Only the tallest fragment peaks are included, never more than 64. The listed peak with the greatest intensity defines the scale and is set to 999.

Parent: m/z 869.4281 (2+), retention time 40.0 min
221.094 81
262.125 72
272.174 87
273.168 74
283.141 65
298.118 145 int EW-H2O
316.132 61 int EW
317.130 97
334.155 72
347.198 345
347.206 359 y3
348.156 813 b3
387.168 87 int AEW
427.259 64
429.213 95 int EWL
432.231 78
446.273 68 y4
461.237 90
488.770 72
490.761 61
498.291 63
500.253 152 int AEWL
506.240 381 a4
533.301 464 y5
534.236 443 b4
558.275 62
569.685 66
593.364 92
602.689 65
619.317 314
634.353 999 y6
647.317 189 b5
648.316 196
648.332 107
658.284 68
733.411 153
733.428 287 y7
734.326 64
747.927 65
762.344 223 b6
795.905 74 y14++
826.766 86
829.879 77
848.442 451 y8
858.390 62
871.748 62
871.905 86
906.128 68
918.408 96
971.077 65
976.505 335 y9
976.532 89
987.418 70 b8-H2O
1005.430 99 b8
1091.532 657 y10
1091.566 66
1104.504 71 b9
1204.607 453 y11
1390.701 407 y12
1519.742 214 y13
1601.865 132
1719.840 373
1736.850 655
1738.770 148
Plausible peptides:
* FAEWLDQDVTSVTAR: firm
Mods: none | Formula: C77H116N20O26 | Calculated mass: 1736.8370 Da | Backbone bonds with an ion: 12 of 14 | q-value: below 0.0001 | From protein: histidine kinase (CCNA_00760, A0A0H3C5H6) | Organism: Caulobacter vibrioides | Precursor neutral mass: 1736.842 Da | Order taken from the database: T13-R15

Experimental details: Species: Caulobacter vibrioides NA1000. Sample details: strain: NA1000; material: whole cells. Proteins were subjected to digestion with trypsin. Mass spectrometer used: timsTOF Pro.